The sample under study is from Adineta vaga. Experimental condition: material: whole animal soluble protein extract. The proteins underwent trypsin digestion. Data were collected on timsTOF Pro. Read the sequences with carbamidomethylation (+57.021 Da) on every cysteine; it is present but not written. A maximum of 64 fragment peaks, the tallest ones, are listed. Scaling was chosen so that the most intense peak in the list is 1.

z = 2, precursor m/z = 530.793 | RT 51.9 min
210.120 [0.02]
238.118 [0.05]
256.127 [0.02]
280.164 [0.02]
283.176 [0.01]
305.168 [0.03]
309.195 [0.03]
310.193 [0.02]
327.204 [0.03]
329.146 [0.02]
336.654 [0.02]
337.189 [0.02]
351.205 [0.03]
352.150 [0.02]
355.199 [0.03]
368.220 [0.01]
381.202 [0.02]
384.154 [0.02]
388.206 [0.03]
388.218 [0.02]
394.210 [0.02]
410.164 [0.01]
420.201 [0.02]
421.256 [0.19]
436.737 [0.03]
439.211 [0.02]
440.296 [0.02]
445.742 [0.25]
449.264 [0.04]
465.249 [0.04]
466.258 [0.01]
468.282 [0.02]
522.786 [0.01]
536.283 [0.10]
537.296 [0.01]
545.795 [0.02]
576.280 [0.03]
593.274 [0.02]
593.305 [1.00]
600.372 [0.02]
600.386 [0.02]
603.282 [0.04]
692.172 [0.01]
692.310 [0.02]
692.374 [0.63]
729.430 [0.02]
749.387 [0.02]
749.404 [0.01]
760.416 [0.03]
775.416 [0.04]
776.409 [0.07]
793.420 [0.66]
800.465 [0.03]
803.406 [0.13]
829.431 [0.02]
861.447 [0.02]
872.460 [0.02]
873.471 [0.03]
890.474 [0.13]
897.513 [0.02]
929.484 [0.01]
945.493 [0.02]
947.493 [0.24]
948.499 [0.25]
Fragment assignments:
m/z 593.305: y5+
m/z 793.420: y7+
m/z 692.374: y6+
m/z 445.742: y8++
m/z 948.499: y9+ 13C
m/z 947.493: y9+
m/z 421.256: y3+
m/z 890.474: y8+
m/z 536.283: y4+
m/z 238.118: internal-GPT-H2O
m/z 775.416: y7-H2O+
m/z 465.249: y9-H2O++
m/z 436.737: y8-H2O++
m/z 576.280: y5-NH3+
m/z 355.199: internal-GPTV
m/z 351.205: b4-H2O+
m/z 388.206: y7-H2O++
m/z 468.282: b5+
m/z 872.460: y8-H2O+
m/z 256.127: internal-GPT
m/z 929.484: y9-H2O+
Best match: LGPTVGDVFR - very strong, 99%
Matched intensity: 79%
Cleavages seen: 7 of 9
Observed mass: 1059.571 Da